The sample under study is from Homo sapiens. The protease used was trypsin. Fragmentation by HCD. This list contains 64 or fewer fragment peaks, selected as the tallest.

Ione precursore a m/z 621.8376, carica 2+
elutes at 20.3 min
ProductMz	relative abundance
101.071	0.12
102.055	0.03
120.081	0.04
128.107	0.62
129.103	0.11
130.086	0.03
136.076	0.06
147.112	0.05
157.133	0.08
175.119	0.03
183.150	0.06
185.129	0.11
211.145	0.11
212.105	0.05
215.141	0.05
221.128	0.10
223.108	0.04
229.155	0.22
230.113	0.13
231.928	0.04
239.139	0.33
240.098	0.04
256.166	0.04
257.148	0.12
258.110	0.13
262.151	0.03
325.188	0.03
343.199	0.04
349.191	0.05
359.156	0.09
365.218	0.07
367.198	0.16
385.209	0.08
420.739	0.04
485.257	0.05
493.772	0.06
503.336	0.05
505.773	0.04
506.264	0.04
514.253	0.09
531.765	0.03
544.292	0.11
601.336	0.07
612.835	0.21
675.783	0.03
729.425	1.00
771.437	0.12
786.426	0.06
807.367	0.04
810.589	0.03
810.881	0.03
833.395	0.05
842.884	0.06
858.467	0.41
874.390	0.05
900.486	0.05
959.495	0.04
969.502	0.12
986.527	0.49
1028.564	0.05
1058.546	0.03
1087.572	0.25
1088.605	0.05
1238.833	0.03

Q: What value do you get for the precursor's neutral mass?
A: Neutral mass = 2 × (m/z − 1.00728) = 1241.661 Da.

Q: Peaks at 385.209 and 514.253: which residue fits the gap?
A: For a gap of 129.044, the match is glutamate (E), with residue mass 129.043.

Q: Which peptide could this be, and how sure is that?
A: (ac)-LTQEPESIRK
Assignment confidence: 0.99
Other possibilities: none

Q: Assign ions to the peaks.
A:
101.07: imm(Q)
102.06: imm(E)
128.11: a(1)
129.10: y(1)-H2O
130.09: y(1)-NH3
147.11: y(1)
212.11: int(TQ-H2O)
229.16: a(2)
230.11: int(TQ)
239.14: b(2)-H2O
240.10: int(QE-H2O)
257.15: b(2)
258.11: int(QE)
359.16: int(TQE)
365.22: y(6)^2
367.20: b(3)-H2O
385.21: b(3)
420.74: y(7)-H2O^2
485.26: y(8)-NH3^2
493.77: y(8)^2
503.34: y(4)
514.25: b(4)
544.29: y(9)^2
612.84: precursor-H2O^2
729.43: y(6)
858.47: y(7)
969.50: y(8)-NH3
986.53: y(8)
1087.57: y(9)

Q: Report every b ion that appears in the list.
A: b2, b3 and b4.